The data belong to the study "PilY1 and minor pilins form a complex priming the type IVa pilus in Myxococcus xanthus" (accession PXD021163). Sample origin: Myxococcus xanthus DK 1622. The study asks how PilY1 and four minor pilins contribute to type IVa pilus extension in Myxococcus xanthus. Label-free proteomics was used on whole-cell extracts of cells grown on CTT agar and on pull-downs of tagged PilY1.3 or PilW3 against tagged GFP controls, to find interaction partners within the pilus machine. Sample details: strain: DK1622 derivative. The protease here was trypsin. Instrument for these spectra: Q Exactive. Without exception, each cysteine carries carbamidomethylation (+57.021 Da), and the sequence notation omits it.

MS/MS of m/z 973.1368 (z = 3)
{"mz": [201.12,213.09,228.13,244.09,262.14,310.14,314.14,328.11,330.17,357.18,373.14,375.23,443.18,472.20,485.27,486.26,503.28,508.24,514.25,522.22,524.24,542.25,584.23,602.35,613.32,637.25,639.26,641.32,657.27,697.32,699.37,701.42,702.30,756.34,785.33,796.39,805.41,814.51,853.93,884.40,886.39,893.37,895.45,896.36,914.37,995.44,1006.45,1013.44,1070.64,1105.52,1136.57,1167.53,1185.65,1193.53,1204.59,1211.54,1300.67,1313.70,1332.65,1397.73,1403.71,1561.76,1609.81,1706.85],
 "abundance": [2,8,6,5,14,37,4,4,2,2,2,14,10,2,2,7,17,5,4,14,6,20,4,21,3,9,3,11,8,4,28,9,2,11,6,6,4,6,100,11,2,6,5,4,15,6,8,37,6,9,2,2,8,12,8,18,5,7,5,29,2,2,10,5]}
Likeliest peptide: VPDTEVDQEPTPPDPN[Deamidated]DQQLVVQLDK
Estimated confidence: 99%
Runners-up: none close
Modifications: deamidation on N16 | Molecular formula: C125H197N31O49 | Explained intensity: 85% | Cleavages seen: 16 of 25 | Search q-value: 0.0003 | Protein: Biopolymer transport protein, ExbD/TolR family (MXAN_1446, Q1DCC0) | Species: Myxococcus xanthus | Neutral mass: 2916.389 Da | Order taken from the database: V1-E5, P10-T11, P13-D14, D17-Q19, D25-K26
Matched peaks: y2 at 262.14; y3 at 375.23; y4 at 503.28; y5 at 602.35; y6 at 701.42; y7 at 814.51; y10 at 1185.65; y11 at 1300.67; y12 at 1397.73; y12²⁺ at 699.37; y14 at 1609.81; y14²⁺ at 805.41; y15 at 1706.85; y15²⁺ at 853.93; b5 at 542.25; b6 at 641.32; b7 at 756.34; b8 at 884.40; b9 at 1013.44; b11 at 1211.54; y4-H2O at 485.27; y4-NH3 at 486.26; y16-H2O²⁺ at 895.45; b5-H2O at 524.24; b9-H2O at 995.44; b11-H2O at 1193.53; a5 at 514.25; a6 at 613.32; int PD at 213.09; int VQ at 228.13; int DQ at 244.09; int PPD at 310.14; int PDT at 314.14; int DPN[Deamidated] at 328.11; int TEV at 330.17; int QLD at 357.18; int DQE at 373.14; int PDTE at 443.18; int EVDQ at 472.20; int PTPPD at 508.24; int PPDPN[Deamidated] at 522.22; int PN[Deamidated]DQQ at 584.23; int PPDPN[Deamidated]D at 637.25; int PDTEVD at 657.27; int PN[Deamidated]DQQL at 697.32